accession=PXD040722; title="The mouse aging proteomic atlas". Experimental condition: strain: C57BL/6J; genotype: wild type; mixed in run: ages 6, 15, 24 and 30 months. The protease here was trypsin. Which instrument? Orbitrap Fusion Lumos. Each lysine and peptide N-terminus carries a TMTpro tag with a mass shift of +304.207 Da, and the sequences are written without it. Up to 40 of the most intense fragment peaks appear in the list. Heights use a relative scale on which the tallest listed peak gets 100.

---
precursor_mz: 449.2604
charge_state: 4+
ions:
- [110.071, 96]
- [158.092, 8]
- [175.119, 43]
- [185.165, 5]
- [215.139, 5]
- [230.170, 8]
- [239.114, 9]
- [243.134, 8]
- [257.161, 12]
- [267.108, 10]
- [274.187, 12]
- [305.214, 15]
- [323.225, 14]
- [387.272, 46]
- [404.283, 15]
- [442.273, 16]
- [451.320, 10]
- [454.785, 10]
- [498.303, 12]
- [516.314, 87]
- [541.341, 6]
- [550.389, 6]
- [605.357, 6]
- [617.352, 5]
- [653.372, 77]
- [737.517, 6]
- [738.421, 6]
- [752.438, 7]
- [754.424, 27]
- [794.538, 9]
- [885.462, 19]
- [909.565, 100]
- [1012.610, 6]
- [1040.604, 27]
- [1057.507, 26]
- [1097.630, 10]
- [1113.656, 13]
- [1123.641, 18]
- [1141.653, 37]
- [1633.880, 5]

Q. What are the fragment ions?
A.
  175.119 y1+
  274.187 y2+
  387.272 y3+
  516.314 y4+
  653.372 y5+
  754.424 y6+
  885.462 y7+
  1057.507 y9+
  737.517 b1+
  794.538 b2+
  909.565 b3+
  1040.604 b4+
  1141.653 b5+
  158.092 y1-NH3+
  257.161 y2-NH3+
  498.303 y4-H2O+
  1123.641 b5-H2O+
  1012.610 a4+
  1113.656 a5+
  215.139 EL-CO internal
  239.114 TH internal
  243.134 EL internal
  267.108 HE internal
  110.071 imm(H)
  305.214 whole tag

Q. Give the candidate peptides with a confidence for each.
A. KGDMTHELVR, probability 99%

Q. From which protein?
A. Tensin-1 (Tns1, E9Q0S6), residues 1669 to 1678.